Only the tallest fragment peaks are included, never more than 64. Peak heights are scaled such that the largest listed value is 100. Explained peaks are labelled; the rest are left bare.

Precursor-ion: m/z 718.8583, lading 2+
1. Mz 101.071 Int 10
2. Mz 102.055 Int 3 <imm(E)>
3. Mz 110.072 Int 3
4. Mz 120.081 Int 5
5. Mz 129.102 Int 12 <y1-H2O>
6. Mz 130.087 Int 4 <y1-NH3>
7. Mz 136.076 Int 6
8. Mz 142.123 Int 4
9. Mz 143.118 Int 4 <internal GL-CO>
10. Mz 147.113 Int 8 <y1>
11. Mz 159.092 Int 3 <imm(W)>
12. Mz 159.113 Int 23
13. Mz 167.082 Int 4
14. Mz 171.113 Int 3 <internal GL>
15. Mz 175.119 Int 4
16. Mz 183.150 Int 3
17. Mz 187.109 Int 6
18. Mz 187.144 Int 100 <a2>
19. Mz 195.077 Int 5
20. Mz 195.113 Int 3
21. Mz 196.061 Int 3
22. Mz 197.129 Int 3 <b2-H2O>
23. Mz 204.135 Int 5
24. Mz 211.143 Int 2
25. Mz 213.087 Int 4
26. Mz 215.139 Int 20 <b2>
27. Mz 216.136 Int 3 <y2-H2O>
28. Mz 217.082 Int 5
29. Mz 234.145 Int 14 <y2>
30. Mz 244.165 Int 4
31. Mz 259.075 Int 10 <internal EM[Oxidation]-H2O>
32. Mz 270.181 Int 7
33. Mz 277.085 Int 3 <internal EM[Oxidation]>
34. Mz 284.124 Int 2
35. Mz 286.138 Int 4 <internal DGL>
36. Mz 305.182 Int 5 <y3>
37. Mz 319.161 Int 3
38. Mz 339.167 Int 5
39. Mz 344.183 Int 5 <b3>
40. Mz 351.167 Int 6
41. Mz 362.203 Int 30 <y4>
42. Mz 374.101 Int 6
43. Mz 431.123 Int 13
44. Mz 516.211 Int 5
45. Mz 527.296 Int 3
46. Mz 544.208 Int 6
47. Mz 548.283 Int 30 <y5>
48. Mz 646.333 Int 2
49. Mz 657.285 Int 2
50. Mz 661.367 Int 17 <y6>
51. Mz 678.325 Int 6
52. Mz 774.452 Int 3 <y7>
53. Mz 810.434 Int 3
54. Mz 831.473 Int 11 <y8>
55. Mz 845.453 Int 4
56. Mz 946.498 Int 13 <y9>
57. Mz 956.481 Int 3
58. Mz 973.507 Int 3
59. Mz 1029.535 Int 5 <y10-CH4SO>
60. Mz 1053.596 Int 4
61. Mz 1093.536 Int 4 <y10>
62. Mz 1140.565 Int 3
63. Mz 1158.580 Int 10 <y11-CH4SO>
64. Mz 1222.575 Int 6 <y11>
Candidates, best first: {"TIEM[Oxidation]DGLLWGASK": 0.99}
Formula: C63H101N15O21S
Theoretical neutral mass: 1435.7017 Da
Precursor mass error: +0.2 ppm
Intensity explained: 65%
Source protein: Probable elongation factor 1-beta (eEF1beta, O96827)
Protein's organism: Drosophila melanogaster
Neutral mass: 1435.702 Da
Residues whose order the peaks leave open: T1-I2

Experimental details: In terms of species, the sample is from Drosophila melanogaster. Protein cleavage by trypsin. Acquired on Q Exactive with HCD.